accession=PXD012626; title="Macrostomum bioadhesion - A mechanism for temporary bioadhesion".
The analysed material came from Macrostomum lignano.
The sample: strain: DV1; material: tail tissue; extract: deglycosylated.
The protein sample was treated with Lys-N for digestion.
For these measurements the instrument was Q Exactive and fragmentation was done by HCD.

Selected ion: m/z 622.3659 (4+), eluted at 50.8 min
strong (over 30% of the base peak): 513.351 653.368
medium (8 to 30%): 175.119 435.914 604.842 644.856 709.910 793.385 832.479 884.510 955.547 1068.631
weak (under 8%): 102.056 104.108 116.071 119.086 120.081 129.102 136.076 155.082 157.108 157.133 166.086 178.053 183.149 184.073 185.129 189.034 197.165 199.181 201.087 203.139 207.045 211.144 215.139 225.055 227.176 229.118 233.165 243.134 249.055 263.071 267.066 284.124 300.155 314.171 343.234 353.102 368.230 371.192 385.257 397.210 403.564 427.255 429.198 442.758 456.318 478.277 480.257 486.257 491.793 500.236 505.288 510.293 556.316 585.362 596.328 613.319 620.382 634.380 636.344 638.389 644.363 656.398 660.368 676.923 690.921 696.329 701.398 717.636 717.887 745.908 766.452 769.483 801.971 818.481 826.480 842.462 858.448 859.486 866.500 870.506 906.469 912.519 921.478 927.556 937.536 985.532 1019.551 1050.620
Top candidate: KTLIEALDAIIPPERPTDKPLR [high]
Modified residues: none
Chemical formula: C112H192N30O33
Theoretical neutral mass: 2485.4268 Da
Precursor error: +3.1 ppm
Bond coverage: 16 of 21
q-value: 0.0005
Observed mass: 2485.434 Da
Stretches of unproven order: K1-L3, P16-D18, P20-L21
Identified fragments:
immonium E: 102.06
y1-H2O: 157.11
internal AL-CO: 157.13
y1: 175.12
internal IP-CO: 183.15
internal AL: 185.13
internal LI-CO: 199.18
internal EA: 201.09
internal IP: 211.14
internal TL: 215.14
internal LI: 227.18
internal LD: 229.12
internal IE: 243.13
internal ALD: 300.16
internal IEA: 314.17
b3: 343.23
y3-NH3: 368.23
internal ALDA: 371.19
y3: 385.26
y10^3: 403.56
internal LIEA: 427.26
internal EALD: 429.20
y11^3: 435.91
b8^2: 442.76
b4: 456.32
b9^2: 478.28
internal PPER: 480.26
y8^2: 491.79
y4: 513.35
y9^2: 556.32
b5: 585.36
y10-NH3^2: 596.33
y10^2: 604.84
b6-H2O: 638.39
y11-H2O^2: 644.36
y11-NH3^2: 644.86
y11^2: 653.37
b6: 656.40
internal PERPTD: 696.33
b19^3: 701.40
y12^2: 709.91
y13^2: 766.45
b7: 769.48
y14^2: 801.97
y7: 826.48
y15^2: 859.49
b8-H2O: 866.50
b16-H2O^2: 870.51
b8: 884.51
a9: 927.56
b9-H2O: 937.54
b9: 955.55
b10-H2O: 1050.62
b10: 1068.63